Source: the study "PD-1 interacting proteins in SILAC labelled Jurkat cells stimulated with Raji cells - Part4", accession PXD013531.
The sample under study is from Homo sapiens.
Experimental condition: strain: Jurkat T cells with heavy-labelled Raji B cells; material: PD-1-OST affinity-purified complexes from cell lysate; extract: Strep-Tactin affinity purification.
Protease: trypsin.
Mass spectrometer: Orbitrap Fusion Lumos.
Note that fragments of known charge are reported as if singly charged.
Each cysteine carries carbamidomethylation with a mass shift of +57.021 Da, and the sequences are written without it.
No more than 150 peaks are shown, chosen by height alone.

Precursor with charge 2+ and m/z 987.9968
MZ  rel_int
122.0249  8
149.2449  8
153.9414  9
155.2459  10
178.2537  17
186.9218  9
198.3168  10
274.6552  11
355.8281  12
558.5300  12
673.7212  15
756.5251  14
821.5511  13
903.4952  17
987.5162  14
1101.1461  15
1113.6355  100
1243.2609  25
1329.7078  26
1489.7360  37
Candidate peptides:
* LTDGVCSEPLPFTYLPR[Label:13C(6)15N(4)] | 0.90
PTMs: a heavy SILAC label on R17
Chemical formula: C83[13C]6H137N17[15N]4O27S
Theoretical neutral mass: 1973.9796 Da
Intensity explained: 47%
Bond coverage: 4 of 16
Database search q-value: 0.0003
Species: Homo sapiens
Observed mass: 1973.979 Da
Fragment ions:
y(7) 903.4952
y(9) 1113.6355
y(11) 1329.7078
y(12) 1489.7360